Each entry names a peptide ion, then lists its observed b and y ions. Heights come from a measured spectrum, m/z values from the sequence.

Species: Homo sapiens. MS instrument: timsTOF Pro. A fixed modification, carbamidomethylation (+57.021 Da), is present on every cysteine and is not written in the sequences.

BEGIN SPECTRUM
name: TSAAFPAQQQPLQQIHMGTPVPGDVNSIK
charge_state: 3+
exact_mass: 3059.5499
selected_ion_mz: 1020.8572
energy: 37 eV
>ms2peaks
260.1241 : 259 "b3"
478.2296 : 561 "b5"
902.4366 : 776 "b9"
910.9698 : 1000 "y17^2"
928.5098 : 86 "y9"
1025.5626 : 552 "y10"
1292.1710 : 776 "y24^2"
1314.6722 : 561 "y13"
END SPECTRUM

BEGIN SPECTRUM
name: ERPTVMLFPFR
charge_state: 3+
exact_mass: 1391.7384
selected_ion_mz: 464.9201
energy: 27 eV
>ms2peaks
286.1510 : 1000 "b2"
322.1874 : 649 "y2"
419.2401 : 496 "y3"
484.2514 : 795 "b4"
536.2864 : 387 "b9^2"
554.3046 : 350 "y9^2"
566.3085 : 657 "y4"
583.3198 : 314 "b5"
679.3926 : 781 "y5"
714.3604 : 774 "b6"
810.4331 : 547 "y6"
827.4444 : 496 "b7"
END SPECTRUM

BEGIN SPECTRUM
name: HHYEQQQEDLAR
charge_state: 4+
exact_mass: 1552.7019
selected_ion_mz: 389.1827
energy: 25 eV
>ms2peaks
275.1251 : 733 "b2"
359.2401 : 634 "y3"
366.1878 : 416 "y6^2"
438.1884 : 1000 "b3"
474.2671 : 911 "y4"
567.2310 : 743 "b4"
695.2896 : 228 "b5"
END SPECTRUM